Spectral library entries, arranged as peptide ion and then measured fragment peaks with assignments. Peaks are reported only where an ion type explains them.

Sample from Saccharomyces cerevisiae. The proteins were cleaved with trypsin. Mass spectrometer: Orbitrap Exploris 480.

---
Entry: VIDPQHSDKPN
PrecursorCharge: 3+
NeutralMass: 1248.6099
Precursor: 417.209
mz: [101.071,110.071,185.165,198.123,201.123,213.088,213.161,225.099,226.119,229.119,230.113,349.167,358.202,404.189,404.683,413.195,450.211,452.717,453.214,461.722,468.220,473.235,510.728,519.234,543.238,560.265,575.779,679.316,680.294,693.332,697.326,808.363,922.428]
rel_int: [21,27,100,12,7,13,12,7,39,12,77,19,7,18,32,5,17,13,21,92,28,7,16,37,6,24,12,12,9,16,72,12,10]
ann: ["Q immonium","H immonium","a2","PQ-CO internal","ID-CO internal","y2-NH3","b2","HS internal","PQ internal","ID internal","y2","y6++","y3","y7-H2O++","y7-NH3++","y7++","PQHS internal","y8-H2O++","y8-NH3++","y8++","HSDK internal","y4","y9-NH3++","y9++","y5-NH3","y5","y10++","y6-H2O","y6-NH3","PQHSDK internal","y6","y7-NH3","y8"]
ID confidence: 99%